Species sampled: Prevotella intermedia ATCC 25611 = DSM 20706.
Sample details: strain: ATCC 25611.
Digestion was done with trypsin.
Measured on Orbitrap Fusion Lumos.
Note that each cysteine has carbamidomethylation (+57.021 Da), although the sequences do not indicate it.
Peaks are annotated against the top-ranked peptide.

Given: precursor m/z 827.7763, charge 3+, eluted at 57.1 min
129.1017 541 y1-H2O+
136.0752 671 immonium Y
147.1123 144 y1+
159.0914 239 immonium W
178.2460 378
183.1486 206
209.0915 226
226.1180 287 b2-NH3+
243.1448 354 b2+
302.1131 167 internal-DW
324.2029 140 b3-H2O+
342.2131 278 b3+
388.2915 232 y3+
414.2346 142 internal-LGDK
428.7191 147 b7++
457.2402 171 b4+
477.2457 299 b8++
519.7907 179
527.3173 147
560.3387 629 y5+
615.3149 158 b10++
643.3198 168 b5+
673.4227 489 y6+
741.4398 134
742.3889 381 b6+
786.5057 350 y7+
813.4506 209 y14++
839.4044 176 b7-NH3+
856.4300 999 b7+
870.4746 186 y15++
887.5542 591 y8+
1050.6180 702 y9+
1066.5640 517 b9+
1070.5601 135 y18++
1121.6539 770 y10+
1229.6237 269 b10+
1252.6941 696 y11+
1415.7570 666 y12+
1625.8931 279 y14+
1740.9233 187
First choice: NKVDWVNPLYMAYTLLGDKIK
Confidence: 99%
Mods: none
Monoisotopic mass: 2480.3138 Da
Explained intensity: 89%
Bonds covered: 17 of 20
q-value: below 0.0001
Neutral mass: 2480.307 Da
Order not shown by the fragments: N1-K2, G17-D18, K19-I20